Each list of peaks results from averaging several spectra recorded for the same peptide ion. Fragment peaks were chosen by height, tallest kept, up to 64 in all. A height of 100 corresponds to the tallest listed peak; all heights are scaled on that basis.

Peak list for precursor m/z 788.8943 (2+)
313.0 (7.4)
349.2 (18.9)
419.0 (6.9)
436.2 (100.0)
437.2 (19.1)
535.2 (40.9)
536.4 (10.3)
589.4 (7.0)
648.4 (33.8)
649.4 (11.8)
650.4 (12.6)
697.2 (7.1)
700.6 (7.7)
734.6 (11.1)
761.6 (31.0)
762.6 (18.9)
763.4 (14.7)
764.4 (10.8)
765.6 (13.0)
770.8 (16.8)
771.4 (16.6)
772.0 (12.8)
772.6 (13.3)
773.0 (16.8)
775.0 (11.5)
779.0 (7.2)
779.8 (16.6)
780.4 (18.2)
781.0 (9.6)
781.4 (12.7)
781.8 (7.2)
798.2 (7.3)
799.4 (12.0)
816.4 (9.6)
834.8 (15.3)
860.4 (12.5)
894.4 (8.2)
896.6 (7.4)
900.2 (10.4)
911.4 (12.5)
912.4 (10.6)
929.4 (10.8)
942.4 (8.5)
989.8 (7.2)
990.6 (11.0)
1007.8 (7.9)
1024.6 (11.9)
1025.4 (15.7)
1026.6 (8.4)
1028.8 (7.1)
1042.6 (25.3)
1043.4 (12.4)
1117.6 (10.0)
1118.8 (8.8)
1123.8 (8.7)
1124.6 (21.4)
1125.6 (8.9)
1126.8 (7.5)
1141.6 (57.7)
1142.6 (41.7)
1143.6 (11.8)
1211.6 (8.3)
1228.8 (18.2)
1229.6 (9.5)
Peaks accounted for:
m/z 349.2: y3 +SSR
m/z 436.2: y4 +S
m/z 535.2: y5 +V
m/z 648.4: y6 +L
m/z 761.6: y7 +L
m/z 860.4: y8 +V
m/z 989.8: y9 +E
m/z 1117.6: y10 +Q
m/z 816.4: b7
m/z 929.4: b8 +L
m/z 1042.6: b9 +L
m/z 1141.6: b10 +V
m/z 313.0: b3-H2O
m/z 798.2: b7-H2O
m/z 799.4: b7-NH3
m/z 911.4: b8-H2O
m/z 1024.6: b9-H2O
m/z 1124.6: b10-NH3
m/z 1211.6: b11-NH3
m/z 1228.8: b11 or y11-H2O
m/z 779.8: parent-H2O 2+
m/z 437.2: y4 isotope
m/z 649.4: y6 isotope
m/z 762.6: y7 isotope
m/z 1043.4: b9 isotope
m/z 1125.6: b10-NH3 isotope
m/z 1142.6: b10 isotope
Candidate sequences:
1. NDTEQEVLLVSSSR, 99%
Mods: none; Chemical formula: C64H109N19O27; Calculated monoisotopic mass: 1575.7740 Da; Bonds covered: 8 of 13; Residues the ladder does not order: N1-E4, S12-R14

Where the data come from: This sample is of Danio rerio origin. Fragmentation type: CID. Fragment tolerance: 0.5 m/z.